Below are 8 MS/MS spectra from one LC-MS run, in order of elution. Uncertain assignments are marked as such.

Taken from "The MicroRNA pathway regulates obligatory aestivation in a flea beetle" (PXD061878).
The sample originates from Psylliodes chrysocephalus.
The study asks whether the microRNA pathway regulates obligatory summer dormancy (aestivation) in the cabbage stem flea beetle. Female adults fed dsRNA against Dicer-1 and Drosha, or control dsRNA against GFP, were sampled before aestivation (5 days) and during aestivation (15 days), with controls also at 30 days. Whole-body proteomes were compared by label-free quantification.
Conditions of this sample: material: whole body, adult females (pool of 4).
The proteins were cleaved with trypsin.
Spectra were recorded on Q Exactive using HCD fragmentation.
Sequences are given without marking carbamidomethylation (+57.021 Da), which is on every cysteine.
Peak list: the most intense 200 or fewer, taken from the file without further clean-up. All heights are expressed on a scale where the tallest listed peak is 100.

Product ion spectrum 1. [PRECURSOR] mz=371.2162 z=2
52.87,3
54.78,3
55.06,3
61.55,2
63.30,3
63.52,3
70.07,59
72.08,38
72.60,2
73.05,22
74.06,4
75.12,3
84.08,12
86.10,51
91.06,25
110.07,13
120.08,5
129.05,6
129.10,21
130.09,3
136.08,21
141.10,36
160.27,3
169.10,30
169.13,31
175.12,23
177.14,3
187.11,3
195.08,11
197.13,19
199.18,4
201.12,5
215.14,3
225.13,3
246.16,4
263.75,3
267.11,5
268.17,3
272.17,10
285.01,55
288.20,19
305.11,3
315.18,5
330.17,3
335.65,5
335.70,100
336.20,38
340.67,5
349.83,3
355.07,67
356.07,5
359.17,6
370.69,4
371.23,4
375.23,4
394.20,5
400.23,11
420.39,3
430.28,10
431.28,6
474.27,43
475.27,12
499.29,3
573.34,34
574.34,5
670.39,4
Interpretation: APVGELR, probability 65%
Peak annotations: 175.12 is y1, 288.20 is y2, 474.27 is y4, 573.34 is y5, 670.39 is y6, 335.70 is y6++, 169.10 is b2, 268.17 is b3, 141.10 is a2, 169.13 is int(PV-CO), 197.13 is int(PV), 70.07 is immonium P, 72.08 is immonium V, 86.10 is immonium L/I, 336.20 is y6++ isotope, 475.27 is y4 isotope, 574.34 is y5 isotope

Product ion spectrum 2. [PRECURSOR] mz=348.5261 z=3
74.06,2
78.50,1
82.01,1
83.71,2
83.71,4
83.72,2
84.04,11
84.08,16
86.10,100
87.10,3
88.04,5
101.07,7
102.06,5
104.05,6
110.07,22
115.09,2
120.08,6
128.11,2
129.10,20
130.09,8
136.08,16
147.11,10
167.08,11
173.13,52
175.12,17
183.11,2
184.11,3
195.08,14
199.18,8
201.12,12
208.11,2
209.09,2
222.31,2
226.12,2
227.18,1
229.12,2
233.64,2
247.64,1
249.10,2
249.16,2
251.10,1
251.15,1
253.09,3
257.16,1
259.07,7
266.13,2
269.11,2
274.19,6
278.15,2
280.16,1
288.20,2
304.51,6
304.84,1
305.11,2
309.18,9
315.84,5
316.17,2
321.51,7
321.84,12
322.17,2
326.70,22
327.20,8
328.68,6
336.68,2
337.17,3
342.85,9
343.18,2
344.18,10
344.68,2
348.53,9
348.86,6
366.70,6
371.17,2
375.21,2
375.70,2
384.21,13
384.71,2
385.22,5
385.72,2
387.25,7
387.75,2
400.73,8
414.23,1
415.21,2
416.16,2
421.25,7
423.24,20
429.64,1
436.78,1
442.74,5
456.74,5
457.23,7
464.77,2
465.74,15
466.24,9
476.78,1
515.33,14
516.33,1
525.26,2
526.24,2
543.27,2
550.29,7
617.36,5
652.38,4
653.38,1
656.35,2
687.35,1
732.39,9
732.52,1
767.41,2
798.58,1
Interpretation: DKIHEFVR, probability 98%
Modifications: none
Calculated mass: 1042.5560 Da
Error: +0.5 ppm
Share of listed intensity explained: 36%
Peak annotations: 175.12 is y1, 274.19 is y2, 421.25 is y3, 550.29 is y4, 687.35 is y5, 344.18 is y5++, 400.73 is y6++, 464.77 is y7++, 247.64 is b4++, 257.16 is y2-NH3, 226.12 is b2-H2O, 88.04 is a1, 342.85 is parent-NH3+++, 348.53 is parent+++, 84.04 is immonium E-H2O, 84.08 is immonium K-NH3, 86.10 is immonium L/I, 102.06 is immonium E, 110.07 is immonium H, 120.08 is immonium F, 87.10 is immonium L/I isotope, 343.18 is parent-NH3+++ isotope, 344.68 is y5++ isotope, 348.86 is parent+++ isotope

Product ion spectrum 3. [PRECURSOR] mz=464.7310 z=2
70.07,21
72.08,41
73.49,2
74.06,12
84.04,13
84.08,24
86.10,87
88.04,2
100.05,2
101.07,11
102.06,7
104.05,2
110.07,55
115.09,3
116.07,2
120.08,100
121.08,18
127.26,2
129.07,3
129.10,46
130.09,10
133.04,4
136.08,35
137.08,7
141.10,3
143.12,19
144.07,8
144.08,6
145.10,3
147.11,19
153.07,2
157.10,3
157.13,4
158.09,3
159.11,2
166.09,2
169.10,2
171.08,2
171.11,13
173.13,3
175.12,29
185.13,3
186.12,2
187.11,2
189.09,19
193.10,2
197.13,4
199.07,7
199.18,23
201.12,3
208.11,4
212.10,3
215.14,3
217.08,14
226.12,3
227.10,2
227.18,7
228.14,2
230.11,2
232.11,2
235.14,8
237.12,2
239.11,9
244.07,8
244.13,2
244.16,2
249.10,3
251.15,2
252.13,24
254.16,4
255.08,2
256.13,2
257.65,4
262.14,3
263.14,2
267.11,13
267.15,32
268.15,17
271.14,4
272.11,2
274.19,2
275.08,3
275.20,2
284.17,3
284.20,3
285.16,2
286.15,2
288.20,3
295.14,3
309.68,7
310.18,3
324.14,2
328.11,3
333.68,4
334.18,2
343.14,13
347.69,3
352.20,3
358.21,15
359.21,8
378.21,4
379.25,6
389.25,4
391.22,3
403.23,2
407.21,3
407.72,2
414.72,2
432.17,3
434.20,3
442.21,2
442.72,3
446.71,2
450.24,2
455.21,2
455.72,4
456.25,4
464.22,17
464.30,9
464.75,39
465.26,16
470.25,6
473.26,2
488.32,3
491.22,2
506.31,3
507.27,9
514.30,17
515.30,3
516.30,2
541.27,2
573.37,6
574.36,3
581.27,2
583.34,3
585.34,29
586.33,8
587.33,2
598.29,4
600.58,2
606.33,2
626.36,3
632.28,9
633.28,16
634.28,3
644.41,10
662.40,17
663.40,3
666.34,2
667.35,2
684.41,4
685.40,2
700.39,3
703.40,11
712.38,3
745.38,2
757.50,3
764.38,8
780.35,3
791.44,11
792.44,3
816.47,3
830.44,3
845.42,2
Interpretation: DTEIWHK, probability 95%
Modifications: none
Calculated mass: 927.4450 Da
Error: +2.6 ppm
Share of listed intensity explained: 28%
Peak annotations: 147.11 is y1, 284.17 is y2, 470.25 is y3, 583.34 is y4, 712.38 is y5, 407.21 is y6++, 217.08 is b2, 129.10 is y1-H2O, 130.09 is y1-NH3, 267.15 is y2-NH3, 347.69 is y5-H2O++, 199.07 is b2-H2O, 328.11 is b3-H2O, 88.04 is a1, 189.09 is a2, 455.72 is parent-H2O++, 74.06 is immonium T, 84.04 is immonium E-H2O, 84.08 is immonium K-NH3, 86.10 is immonium L/I, 102.06 is immonium E, 110.07 is immonium H, 407.72 is y6++ isotope

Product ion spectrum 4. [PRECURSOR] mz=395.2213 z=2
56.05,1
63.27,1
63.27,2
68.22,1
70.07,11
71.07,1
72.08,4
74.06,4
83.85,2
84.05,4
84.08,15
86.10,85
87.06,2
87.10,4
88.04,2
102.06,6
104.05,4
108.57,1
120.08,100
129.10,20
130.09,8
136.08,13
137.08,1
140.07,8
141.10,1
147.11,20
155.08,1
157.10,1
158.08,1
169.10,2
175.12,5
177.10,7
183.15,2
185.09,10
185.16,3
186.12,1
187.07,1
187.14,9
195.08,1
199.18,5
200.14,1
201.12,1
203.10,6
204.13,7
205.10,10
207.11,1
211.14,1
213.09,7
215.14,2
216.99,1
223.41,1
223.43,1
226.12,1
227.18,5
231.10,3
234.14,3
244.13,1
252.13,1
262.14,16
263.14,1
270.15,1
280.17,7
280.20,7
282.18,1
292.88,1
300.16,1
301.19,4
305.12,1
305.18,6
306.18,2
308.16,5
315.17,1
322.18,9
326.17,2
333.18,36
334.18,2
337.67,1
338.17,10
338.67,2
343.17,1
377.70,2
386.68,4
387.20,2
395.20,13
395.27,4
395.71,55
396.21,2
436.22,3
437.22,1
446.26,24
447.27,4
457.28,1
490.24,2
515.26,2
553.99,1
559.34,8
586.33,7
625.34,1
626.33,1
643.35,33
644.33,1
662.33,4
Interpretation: ETLLADK, probability 85%
Modifications: none
Calculated mass: 788.4280 Da
Error: +0.1 ppm
Share of listed intensity explained: 40%
Peak annotations: 147.11 is y1, 262.14 is y2, 333.18 is y3, 446.26 is y4, 559.34 is y5, 280.17 is y5++, 231.10 is b2, 129.10 is y1-H2O, 130.09 is y1-NH3, 244.13 is y2-H2O, 315.17 is y3-H2O, 213.09 is b2-H2O, 326.17 is b3-H2O, 102.06 is a1, 203.10 is a2, 300.16 is int(LAD), 74.06 is immonium T, 84.05 is immonium E-H2O, 84.08 is immonium K-NH3, 86.10 is immonium L/I, 88.04 is immonium D, 87.10 is immonium L/I isotope, 263.14 is y2 isotope, 334.18 is y3 isotope, 447.27 is y4 isotope

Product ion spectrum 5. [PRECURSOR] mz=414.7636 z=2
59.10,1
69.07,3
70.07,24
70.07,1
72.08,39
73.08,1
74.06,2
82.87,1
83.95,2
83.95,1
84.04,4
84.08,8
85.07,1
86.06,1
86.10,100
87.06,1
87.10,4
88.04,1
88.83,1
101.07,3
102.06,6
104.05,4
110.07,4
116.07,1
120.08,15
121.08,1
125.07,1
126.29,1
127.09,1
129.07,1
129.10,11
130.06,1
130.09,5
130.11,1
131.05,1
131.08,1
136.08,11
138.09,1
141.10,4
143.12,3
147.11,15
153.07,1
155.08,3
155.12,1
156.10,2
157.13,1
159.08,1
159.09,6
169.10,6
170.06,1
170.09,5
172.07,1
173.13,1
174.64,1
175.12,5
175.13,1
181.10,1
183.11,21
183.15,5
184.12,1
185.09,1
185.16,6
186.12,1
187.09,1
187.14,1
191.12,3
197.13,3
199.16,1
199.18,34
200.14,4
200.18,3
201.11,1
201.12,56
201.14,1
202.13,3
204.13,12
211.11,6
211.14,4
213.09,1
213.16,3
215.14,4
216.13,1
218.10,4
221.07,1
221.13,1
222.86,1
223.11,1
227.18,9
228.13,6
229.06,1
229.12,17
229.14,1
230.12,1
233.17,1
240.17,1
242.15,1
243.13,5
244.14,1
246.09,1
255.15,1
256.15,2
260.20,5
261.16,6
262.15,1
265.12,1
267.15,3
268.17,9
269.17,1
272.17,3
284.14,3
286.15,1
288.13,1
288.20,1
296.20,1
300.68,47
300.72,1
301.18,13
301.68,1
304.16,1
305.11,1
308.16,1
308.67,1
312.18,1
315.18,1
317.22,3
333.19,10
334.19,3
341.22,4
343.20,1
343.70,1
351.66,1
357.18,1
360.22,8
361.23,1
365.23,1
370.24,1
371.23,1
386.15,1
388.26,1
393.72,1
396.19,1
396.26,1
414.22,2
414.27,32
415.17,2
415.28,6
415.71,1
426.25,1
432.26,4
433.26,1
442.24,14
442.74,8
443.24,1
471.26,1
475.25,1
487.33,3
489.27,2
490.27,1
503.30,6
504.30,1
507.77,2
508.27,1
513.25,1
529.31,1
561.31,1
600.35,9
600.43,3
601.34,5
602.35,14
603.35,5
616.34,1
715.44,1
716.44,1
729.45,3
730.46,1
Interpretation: IILEVGGK, probability 90%; alternatively LLDVQIK, probability 5%
More than one sequence is compatible with the scan.
Modifications: none
Calculated mass: 827.5117 Da
Error: +1.2 ppm
Share of listed intensity explained: 36%
Peak annotations under the best match: 147.11 is y1, 204.13 is y2, 261.16 is y3, 360.22 is y4, 489.27 is y5, 602.35 is y6, 715.44 is y7, 227.18 is b2, 129.10 is y1-H2O, 130.09 is y1-NH3, 186.12 is y2-H2O, 343.20 is y4-NH3, 471.26 is y5-H2O, 199.18 is a2, 72.08 is immonium V, 84.04 is immonium E-H2O, 84.08 is immonium K-NH3, 86.10 is immonium L/I, 102.06 is immonium E, 73.08 is immonium V isotope, 87.10 is immonium L/I isotope, 130.11 is y1-H2O isotope, 200.18 is a2 isotope, 361.23 is y4 isotope, 490.27 is y5 isotope, 603.35 is y6 isotope, 716.44 is y7 isotope

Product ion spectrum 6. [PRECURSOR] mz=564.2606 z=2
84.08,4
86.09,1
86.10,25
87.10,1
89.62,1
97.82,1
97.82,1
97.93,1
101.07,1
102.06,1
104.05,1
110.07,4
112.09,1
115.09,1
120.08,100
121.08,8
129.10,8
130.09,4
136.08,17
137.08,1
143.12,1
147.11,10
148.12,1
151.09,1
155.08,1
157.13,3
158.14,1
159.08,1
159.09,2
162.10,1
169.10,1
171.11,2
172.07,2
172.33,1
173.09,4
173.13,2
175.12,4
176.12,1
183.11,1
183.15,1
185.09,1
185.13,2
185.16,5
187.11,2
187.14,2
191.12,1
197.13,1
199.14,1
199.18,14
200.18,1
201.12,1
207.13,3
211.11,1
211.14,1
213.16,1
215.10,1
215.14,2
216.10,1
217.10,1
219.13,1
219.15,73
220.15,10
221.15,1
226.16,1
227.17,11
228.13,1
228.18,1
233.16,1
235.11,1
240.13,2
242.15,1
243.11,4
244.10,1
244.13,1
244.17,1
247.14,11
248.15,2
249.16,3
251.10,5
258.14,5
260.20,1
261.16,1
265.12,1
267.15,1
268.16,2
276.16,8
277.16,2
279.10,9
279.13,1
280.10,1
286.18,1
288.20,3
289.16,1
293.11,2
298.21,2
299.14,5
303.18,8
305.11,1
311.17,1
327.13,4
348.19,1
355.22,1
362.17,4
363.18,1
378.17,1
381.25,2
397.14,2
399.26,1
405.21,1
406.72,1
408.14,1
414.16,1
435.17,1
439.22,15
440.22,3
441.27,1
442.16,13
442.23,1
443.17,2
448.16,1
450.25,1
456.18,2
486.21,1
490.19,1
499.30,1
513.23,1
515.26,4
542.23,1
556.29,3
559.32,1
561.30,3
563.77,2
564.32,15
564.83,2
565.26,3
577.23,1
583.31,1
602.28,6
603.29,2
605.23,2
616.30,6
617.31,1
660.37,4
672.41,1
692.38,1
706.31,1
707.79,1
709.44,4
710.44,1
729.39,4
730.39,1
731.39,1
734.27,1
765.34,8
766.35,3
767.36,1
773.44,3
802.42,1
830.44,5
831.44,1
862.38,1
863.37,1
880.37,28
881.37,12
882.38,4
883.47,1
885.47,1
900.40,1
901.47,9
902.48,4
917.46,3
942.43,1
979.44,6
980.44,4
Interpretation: no reliable match

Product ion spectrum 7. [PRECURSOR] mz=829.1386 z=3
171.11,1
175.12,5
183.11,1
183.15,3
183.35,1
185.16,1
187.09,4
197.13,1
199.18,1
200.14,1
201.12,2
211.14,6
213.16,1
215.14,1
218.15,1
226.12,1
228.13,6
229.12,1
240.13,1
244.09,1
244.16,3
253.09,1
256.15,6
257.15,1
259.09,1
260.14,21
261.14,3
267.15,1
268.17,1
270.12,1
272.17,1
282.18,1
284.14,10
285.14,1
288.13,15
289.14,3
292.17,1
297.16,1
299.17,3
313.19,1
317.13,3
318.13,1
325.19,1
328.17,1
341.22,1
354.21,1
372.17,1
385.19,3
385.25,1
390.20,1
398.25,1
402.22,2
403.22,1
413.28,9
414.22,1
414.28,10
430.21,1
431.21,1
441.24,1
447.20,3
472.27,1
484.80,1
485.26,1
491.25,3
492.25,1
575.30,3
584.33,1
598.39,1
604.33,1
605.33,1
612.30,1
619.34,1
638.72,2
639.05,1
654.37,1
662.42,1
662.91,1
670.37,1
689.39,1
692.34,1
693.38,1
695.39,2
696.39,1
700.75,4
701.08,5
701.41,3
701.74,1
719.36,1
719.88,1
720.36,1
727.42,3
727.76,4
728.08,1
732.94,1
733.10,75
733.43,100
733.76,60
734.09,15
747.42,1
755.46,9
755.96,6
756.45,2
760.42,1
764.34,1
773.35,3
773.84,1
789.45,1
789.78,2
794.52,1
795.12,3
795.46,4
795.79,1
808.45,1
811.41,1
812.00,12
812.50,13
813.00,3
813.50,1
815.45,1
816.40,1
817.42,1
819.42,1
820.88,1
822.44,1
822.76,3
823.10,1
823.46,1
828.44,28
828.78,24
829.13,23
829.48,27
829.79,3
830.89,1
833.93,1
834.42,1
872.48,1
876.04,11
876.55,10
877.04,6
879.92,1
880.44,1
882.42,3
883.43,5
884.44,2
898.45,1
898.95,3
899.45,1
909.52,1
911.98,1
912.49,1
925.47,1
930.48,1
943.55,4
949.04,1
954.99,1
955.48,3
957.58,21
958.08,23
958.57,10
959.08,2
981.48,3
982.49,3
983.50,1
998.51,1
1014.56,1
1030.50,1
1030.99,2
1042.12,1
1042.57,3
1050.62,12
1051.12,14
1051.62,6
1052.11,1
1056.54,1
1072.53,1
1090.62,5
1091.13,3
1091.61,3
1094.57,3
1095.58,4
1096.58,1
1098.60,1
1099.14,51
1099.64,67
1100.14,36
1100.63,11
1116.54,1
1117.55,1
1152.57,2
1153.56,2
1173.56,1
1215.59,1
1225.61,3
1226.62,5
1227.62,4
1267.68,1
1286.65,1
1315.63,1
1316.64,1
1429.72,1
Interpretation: unknown

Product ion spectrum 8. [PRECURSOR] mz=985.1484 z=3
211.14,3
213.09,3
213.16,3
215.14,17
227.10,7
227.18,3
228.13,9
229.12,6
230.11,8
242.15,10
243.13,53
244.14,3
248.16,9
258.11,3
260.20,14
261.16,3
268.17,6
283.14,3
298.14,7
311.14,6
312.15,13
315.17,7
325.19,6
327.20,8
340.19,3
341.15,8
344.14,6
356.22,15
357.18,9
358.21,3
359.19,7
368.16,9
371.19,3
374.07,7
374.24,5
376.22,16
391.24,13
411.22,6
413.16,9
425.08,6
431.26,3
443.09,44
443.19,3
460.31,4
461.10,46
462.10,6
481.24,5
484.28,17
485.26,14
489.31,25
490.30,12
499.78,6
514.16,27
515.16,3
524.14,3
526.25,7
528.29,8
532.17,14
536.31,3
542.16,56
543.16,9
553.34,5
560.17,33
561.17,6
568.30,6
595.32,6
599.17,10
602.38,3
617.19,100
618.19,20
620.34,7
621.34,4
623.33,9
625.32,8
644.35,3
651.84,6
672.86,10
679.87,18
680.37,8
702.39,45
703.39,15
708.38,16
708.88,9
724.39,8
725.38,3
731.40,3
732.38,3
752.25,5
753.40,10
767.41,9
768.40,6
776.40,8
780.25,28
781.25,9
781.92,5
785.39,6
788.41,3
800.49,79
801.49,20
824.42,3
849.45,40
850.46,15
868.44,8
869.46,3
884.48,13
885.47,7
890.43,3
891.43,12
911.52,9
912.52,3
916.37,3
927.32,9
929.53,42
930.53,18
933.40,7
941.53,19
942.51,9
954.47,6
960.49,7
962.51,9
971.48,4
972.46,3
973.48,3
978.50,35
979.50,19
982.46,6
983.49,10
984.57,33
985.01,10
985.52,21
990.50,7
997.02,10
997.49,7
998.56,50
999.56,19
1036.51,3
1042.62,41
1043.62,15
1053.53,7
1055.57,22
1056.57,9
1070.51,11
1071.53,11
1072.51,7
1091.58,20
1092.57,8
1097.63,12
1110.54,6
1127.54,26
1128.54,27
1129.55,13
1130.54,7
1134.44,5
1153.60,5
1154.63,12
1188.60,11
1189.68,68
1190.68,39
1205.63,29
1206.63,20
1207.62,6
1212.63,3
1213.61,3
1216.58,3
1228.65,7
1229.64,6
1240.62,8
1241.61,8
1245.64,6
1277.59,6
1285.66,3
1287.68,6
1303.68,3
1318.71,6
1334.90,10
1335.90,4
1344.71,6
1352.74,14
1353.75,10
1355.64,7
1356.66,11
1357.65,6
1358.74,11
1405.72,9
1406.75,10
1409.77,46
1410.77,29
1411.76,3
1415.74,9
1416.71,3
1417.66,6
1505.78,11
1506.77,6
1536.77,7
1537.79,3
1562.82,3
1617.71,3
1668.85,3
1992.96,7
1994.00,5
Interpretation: unidentified